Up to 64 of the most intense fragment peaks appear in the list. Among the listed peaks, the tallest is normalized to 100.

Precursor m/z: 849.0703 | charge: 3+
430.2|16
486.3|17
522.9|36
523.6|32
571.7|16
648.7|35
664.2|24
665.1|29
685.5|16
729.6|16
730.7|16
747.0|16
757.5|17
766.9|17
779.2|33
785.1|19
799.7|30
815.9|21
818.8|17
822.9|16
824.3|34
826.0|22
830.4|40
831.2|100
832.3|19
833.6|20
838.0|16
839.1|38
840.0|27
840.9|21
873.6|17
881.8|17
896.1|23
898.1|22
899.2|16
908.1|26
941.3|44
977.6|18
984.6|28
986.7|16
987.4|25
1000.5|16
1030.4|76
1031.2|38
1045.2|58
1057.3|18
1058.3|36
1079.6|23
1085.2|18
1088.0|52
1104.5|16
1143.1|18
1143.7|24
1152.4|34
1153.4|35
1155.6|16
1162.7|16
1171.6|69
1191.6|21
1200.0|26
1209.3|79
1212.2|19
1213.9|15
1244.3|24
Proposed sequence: KLEDSPLDDSSSLLHEDSFPEGK (99%)
Modified residues: none | Elemental formula: C109H169N27O43 | From protein: Cytidyltransferase-like domain-containing protein (KP509_16G077600, A0A8T2T5W4) | Protein's organism: Ceratopteris richardii | Neutral mass: 2544.189 Da
Assigned peaks:
1209.3	y(22)(2+)
1030.4	y(19)(2+)
1171.6	b(21)(2+)
1045.2	y(9)
1088.0	y(20)(2+)
941.3	b(17)(2+)
1058.3	b(19)(2+)
1152.4	y(21)(2+)
824.3	y(15)(2+)
779.2	y(7)
908.1	y(8)
1200.0	b(22)(2+) or y(22)-18(2+)
664.2	y(6)
898.1	b(8)
766.9	y(14)(2+)
881.8	y(16)(2+)
486.3	b(4)
430.2	y(4)
986.7	y(18)(2+)

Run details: Species of origin: Ceratopteris richardii. Conditions of this sample: run type: fraction series; material: frond extract; extract: native extract, size exclusion chromatography. Digestion was done with trypsin. Spectra from Orbitrap Fusion. Low-resolution MS/MS; allow 0.5 m/z on fragment masses.